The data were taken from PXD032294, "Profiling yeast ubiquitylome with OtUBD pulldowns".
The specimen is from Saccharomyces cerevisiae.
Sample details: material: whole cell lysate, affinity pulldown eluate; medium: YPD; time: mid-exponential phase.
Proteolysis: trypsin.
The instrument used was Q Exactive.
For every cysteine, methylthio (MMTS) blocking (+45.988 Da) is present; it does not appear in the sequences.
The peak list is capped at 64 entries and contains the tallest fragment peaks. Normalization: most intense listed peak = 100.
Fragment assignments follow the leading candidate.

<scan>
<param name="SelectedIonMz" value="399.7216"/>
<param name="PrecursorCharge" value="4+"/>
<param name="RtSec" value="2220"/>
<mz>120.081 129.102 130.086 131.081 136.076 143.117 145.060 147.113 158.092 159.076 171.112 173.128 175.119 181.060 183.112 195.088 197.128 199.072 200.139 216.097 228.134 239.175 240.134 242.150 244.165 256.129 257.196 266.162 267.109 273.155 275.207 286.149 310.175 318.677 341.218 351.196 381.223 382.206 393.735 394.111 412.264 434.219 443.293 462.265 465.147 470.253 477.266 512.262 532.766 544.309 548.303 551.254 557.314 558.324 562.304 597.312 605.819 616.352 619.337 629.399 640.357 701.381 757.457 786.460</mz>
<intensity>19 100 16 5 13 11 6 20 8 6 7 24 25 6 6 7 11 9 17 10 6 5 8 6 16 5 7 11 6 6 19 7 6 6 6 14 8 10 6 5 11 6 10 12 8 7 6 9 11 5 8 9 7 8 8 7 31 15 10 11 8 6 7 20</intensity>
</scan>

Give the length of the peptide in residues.
15 residues in total.

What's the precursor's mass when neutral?
The calculation (m/z − 1.00728) × 4 returns 1594.857 Da.

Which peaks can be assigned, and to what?
147.113 [y1 +K]; 275.207 [y2 +K]; 412.264 [y3 +H]; 616.352 [y5 +GF]; 786.460 [y7 +GI]; 393.735 [y7(2+)]; 462.265 [y8(2+) +H]; 562.304 [y10(2+) +AE]; 605.819 [y11(2+) +S]; 273.155 [b3 +KGS]; 544.309 [b6 +ISA]; 434.219 [b9(2+) +EHG]; 129.102 [y1-H2O]; 130.086 [y1-NH3]; 257.196 [y2-H2O]; 597.312 [y11-NH3(2+)]; 256.129 [b3-NH3]; 228.134 [b5-H2O(2+)]; 470.253 [int. GFHK]; 120.081 [imm. F]

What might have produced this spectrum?
KGSISAEHGIGFHKK
Certainty: near certain
Alternative assignments: nothing close